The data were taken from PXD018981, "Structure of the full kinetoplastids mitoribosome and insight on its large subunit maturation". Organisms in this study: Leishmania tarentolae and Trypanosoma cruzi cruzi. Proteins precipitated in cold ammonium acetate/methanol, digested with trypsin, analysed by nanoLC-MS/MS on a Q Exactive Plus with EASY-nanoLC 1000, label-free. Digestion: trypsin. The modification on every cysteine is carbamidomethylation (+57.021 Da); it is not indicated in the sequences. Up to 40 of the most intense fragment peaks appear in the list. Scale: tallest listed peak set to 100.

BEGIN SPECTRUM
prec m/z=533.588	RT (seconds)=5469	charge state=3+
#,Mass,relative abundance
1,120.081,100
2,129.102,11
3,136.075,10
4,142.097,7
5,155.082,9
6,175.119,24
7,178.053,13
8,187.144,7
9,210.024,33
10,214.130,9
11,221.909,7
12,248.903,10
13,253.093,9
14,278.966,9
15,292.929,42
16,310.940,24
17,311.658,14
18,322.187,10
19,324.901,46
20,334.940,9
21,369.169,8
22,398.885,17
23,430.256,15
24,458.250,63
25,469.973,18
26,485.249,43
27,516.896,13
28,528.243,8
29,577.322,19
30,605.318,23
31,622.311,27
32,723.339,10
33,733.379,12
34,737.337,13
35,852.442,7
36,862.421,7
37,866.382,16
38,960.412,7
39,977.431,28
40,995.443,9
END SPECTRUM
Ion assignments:
ion	m/z
y1	175.119
y2	322.187
y3	485.249
y4	622.311
y4++	311.658
y5	737.337
y5++	369.169
y6	866.382
b2	214.130
b4	458.250
b5	605.318
b6	733.379
b7	862.421
b8-NH3	960.412
a4	430.256
a5	577.322
int(GP)	155.082
int(DH)	253.093
Imm-F	120.081
Imm-Y	136.075
Candidate: RGPFFQEDHYFR
P(correct): 99%
Modified residues: none; Theoretical neutral mass: 1597.7426 Da; Intensity explained: 57%; Residues the ladder does not order: R1-G2, P3-F4